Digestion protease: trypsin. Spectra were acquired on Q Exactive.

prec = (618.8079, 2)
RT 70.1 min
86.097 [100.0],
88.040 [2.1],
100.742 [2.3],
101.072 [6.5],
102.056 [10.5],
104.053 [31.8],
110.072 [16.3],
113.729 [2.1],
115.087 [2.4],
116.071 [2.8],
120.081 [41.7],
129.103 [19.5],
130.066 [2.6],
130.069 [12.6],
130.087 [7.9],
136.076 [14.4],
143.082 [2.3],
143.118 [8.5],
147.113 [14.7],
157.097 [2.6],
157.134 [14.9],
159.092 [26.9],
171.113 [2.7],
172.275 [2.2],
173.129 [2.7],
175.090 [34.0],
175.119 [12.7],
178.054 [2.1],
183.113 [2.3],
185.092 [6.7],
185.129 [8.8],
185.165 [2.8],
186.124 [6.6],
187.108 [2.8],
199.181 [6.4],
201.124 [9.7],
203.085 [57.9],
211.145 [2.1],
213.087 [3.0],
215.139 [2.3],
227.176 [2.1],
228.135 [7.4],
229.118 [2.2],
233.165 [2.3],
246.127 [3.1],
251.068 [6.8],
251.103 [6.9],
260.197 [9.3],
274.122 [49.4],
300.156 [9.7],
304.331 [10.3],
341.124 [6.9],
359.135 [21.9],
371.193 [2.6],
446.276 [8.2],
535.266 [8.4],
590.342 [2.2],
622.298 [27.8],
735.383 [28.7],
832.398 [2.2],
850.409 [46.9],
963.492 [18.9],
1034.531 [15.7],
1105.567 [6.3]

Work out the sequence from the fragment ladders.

A precursor at m/z 618.8079 with charge 2+ means a neutral mass of 1235.601 Da.

y series (read from the C-terminus; start 19.018, water plus a proton):
y1 175.119: +156.101 = R
y(n) 535.266: +360.147 = a stretch of undetermined residues
y(n) 622.298: +87.032 = S
y(n) 735.383: +113.085 = L/I
y(n) 850.409: +115.026 = D
y(n) 963.492: +113.083 = L/I
y(n) 1034.531: +71.039 = A
y(n) 1105.567: +71.036 = A
MH+ - last y ion: 131.04 = M

b-ion series, N-terminus onward, starting at 1.007 (a proton):
b2 203.085: +202.078 = a mass that would fit A + M, or D + S, or T + T
b3 274.122: +71.037 = A

Putting the steps together: MAALDLS(360.147 Da)R. This is not a full sequence. L is written for L/I.

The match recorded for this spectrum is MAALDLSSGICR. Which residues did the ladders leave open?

SGIC weighs 360.147, for the gap of 360.147.
The whole peptide comes to 1235.600 Da, against 1235.601 measured.

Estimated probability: 0.99
Assigned peaks: 86.097 imm. L/I; 88.040 imm. D; 104.053 imm. M; 115.087 internal-AA-CO; 143.082 internal-AA; 143.118 internal-GI-CO; 157.134 internal-AL-CO; 171.113 internal-GI; 173.129 internal-LS-CO; 175.090 a2; 175.119 y1; 183.113 internal-LS-H2O; 185.129 internal-AL; 201.124 internal-LS; 203.085 b2; 229.118 internal-LD; 246.127 a3; 274.122 b3; 300.156 internal-ALD; 371.193 internal-AALD; 535.266 y5; 622.298 y6; 735.383 y7; 832.398 y8-H2O; 850.409 y8; 963.492 y9; 1034.531 y10; 1105.567 y11